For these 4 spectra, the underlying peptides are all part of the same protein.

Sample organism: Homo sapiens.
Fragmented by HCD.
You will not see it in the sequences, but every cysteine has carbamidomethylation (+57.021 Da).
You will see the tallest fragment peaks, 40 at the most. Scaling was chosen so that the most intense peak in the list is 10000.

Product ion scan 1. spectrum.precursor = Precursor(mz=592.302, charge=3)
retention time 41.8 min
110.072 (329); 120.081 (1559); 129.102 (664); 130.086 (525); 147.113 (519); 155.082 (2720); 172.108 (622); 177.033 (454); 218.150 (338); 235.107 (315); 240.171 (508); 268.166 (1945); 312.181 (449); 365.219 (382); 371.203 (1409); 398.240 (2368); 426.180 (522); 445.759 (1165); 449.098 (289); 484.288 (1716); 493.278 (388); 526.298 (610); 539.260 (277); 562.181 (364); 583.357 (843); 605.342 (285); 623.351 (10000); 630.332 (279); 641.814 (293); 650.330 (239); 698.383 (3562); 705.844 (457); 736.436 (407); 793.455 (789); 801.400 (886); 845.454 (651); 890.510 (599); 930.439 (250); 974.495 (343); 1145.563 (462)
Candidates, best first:
1. RVDLVDFEGNHQFAK, 99%
Labelled peaks: 147.113 y1+; 218.150 y2+; 365.219 y3+; 493.278 y4+; 630.332 y5+; 801.400 y7+; 930.439 y8+; 539.260 y9++; 371.203 b3+; 484.288 b4+; 583.357 b5+; 698.383 b6+; 845.454 b7+; 974.495 b8+; 1145.563 b10+; 641.814 b11++; 705.844 b12++; 129.102 y1-H2O+; 130.086 y1-NH3+; 120.081 b2-NH3++; 110.072 H immonium

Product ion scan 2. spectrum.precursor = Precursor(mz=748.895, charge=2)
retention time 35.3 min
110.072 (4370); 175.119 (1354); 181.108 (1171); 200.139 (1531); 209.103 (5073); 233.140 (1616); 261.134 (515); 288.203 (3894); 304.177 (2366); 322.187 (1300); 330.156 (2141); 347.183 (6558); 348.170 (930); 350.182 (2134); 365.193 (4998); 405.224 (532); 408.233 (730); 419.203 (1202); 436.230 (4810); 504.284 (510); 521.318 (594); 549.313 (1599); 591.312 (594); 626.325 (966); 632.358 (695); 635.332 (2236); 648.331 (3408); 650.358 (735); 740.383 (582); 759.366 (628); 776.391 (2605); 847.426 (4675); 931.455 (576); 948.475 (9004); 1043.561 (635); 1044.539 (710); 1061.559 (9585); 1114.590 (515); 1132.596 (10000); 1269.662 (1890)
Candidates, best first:
1. NIHALTAQGSSELR, 99%
Labelled peaks: 175.119 y1+; 288.203 y2+; 591.312 y5+; 648.331 y6+; 776.391 y7+; 847.426 y8+; 948.475 y9+; 1061.559 y10+; 1132.596 y11+; 1269.662 y12+; 635.332 y12++; 365.193 b3+; 436.230 b4+; 549.313 b5+; 650.358 b6+; 759.366 y7-NH3+; 931.455 y9-NH3+; 1044.539 y10-NH3+; 1114.590 y11-H2O+; 626.325 y12-H2O++; 347.183 b3-H2O+; 348.170 b3-NH3+; 419.203 b4-NH3+; 632.358 b6-H2O+; 200.139 a2+; 408.233 a4+; 521.318 a5+; 740.383 precursor-NH3++; 181.108 int HA-CO; 209.103 int HA; 322.187 int IHA; 110.072 H immonium

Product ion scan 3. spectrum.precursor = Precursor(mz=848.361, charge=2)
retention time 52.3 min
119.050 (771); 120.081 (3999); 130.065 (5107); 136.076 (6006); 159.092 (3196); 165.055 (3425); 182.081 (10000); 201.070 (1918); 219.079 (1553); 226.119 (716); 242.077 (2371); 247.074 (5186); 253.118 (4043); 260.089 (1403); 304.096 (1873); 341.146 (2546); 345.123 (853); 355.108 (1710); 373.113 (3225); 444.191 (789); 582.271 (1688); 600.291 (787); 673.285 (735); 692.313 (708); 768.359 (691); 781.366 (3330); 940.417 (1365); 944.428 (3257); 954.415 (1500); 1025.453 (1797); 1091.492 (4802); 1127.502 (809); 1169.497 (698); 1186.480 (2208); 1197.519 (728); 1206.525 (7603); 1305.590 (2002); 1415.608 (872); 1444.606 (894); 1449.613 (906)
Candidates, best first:
1. MDGSVDFYRDWAAY, 99%
Labelled peaks: 182.081 y1+; 253.118 y2+; 781.366 y6+; 944.428 y7+; 1091.492 y8+; 1206.525 y9+; 1305.590 y10+; 247.074 b2+; 304.096 b3+; 1186.480 b10+; 373.113 b4-H2O+; 219.079 a2+; 242.077 int DGS-H2O; 260.089 int DGS; 444.191 int DWAA; 582.271 int DFYR; 120.081 F immonium; 136.076 Y immonium; 159.092 W immonium

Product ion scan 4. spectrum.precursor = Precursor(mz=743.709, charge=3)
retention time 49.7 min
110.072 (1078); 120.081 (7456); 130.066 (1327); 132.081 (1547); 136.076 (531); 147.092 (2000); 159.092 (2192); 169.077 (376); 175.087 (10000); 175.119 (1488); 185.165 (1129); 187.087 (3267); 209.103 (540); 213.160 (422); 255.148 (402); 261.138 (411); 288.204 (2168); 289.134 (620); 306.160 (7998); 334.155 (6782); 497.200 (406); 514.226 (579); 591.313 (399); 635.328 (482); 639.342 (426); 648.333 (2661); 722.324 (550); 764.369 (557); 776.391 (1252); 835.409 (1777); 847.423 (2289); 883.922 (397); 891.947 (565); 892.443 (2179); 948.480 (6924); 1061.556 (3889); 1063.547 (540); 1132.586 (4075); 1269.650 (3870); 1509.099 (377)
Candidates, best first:
1. FWLGNDNIHALTAQGSSELR, 99%
Labelled peaks: 175.119 y1+; 288.204 y2+; 591.313 y5+; 648.333 y6+; 776.391 y7+; 847.423 y8+; 948.480 y9+; 1061.556 y10+; 1132.586 y11+; 1269.650 y12+; 635.328 y12++; 891.947 y17++; 334.155 b2+; 306.160 a2+; 209.103 int HA; 110.072 H immonium; 120.081 F immonium; 159.092 W immonium

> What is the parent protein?
Ficolin-1 (FCN1, O00602).

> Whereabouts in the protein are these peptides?
MDGSVDFYRDWAAY (162-175), FWLGNDNIHALTAQGSSELR (186-205), NIHALTAQGSSELR (192-205), RVDLVDFEGNHQFAK (205-219).

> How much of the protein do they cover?
48 of 326 residues (15%).